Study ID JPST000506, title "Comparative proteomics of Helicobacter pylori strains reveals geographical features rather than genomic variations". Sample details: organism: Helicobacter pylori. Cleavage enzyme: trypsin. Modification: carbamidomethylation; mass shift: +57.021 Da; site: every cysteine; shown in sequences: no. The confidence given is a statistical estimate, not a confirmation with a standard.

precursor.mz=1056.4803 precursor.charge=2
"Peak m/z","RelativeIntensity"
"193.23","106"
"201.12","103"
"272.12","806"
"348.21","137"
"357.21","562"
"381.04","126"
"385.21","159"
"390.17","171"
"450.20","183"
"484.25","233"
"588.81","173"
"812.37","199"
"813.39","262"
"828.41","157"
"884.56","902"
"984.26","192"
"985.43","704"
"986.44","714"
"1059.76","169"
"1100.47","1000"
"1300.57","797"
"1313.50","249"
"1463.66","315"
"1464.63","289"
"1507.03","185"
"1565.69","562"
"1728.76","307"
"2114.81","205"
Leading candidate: VGDIYTYSIDGDSNQHEAK (probable, 90%)
Monoisotopic mass: 2110.9443 Da; Precursor error: +0.8 ppm; Share of listed intensity explained: 59%; From protein: Efflux RND transporter periplasmic adaptor subunit HefB (hefB, A0AAE7DTW9); Species: Helicobacter pylori; Neutral mass: 2110.946 Da
Peak labels: 484.25 y_4, 813.39 y_7, 985.43 y_9, 1100.47 y_10, 1300.57 y_12, 1463.66 y_13, 272.12 b_3, 385.21 b_4, 812.37 b_7, 201.12 y_2-NH3, 357.21 a_4, 986.44 y_9 iso1